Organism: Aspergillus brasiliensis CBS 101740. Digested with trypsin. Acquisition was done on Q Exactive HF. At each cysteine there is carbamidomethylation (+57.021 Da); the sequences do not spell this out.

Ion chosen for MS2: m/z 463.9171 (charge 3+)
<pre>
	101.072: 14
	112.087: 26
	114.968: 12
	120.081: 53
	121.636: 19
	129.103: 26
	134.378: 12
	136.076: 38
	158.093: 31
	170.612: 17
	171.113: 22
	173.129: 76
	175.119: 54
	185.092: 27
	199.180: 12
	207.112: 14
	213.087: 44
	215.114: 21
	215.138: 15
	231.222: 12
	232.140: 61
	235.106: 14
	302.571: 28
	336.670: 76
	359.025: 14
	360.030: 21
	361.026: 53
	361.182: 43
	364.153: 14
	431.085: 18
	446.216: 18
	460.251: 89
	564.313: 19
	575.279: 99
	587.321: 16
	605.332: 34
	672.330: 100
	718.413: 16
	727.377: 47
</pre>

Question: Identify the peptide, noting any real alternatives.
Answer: KIEFSLPDVEGR
Probability: 0.99

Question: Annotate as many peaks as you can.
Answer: 112.087 is imm R-NH3 | 120.081 is imm F | 158.093 is y1-NH3 | 175.119 is y1 | 185.092 is internal PD-CO | 207.112 is internal FS-CO | 213.087 is internal PD | 215.114 is y2-NH3 | 232.140 is y2 | 235.106 is internal FS | 336.670 is y6²⁺ | 361.182 is y3 | 364.153 is internal EFS | 460.251 is y4 | 575.279 is y5 | 587.321 is b5-H2O | 605.332 is b5 | 672.330 is y6 | 718.413 is b6